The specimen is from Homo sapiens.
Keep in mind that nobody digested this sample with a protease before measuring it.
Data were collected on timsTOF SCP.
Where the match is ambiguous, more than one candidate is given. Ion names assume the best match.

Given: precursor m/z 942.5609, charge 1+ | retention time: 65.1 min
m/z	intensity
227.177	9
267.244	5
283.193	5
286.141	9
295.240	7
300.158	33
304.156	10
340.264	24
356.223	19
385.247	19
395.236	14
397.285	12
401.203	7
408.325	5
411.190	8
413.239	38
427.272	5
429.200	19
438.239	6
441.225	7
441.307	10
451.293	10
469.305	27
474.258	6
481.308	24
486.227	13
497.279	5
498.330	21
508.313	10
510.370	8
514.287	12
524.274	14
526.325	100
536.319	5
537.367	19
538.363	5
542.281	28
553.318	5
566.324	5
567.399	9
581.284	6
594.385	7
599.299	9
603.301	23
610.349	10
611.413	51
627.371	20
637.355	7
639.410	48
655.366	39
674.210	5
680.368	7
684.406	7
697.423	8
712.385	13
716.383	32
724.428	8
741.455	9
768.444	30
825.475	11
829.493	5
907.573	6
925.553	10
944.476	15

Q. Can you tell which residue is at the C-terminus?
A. That is valine (V).

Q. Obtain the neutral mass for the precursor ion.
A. In daltons, 941.554, from (m/z − 1.00728) × 1.

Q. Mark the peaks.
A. 526.325 (b5), 611.413 (a6), 639.410 (b6), 413.239 (LLEG internal), 300.158 (LEG internal), 716.383 (y7), 768.444 (b7), 469.305 (b4), 340.264 (b3), 603.301 (y6), 498.330 (a5), 356.223 (LLE internal), 429.200 (EGLE internal), 825.475 (b8), 451.293 (b4-H2O), 441.307 (a4), 304.156 (y3), 508.313 (b5-H2O), 286.141 (y3-H2O), 227.177 (b2), 474.258 (y5)

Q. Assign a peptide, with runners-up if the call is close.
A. LLLEGLEGV [98%]

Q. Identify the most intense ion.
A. m/z 526.325 = b5; the first 5 residues (LLLEG), charge 1+.

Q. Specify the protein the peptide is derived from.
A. Gasdermin-D (GSDMD, P57764), residues 311 to 319.

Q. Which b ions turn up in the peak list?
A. b2, b3, b4, b5, b6, b7 and b8.